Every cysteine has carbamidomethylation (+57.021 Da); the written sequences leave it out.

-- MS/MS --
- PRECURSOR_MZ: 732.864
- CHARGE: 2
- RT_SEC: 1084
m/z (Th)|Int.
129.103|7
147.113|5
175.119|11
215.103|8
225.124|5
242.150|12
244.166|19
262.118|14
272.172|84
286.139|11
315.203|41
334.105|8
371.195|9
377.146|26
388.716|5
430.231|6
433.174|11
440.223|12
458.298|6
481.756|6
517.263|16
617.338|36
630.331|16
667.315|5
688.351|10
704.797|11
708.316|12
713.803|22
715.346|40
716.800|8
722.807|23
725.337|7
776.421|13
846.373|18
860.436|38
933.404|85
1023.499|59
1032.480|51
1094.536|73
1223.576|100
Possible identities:
1. IQEAYETLSDPAK (prob. 0.99)
Modifications: none
Ion assignments:
ion	m/z
y11	1223.58
y10	1094.54
y9	1023.50
y3	315.20
y8	860.44
y5	517.26
b2	242.15
b3	371.20
y1-H2O	129.10
y4	430.23
y12-H2O++	667.32
y1	147.11
b2-NH3	225.12

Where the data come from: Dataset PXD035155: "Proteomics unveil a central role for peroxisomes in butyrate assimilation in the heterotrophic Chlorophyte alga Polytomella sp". Sample source (organism): Polytomella sp. SAG 198.80. The sample: strain: SAG 198.80; material: cells; medium: HBP medium with butyrate (1 gC/L); time: exponential growth phase. Proteins were proteolysed with trypsin. The measurements were made on Q Exactive HF.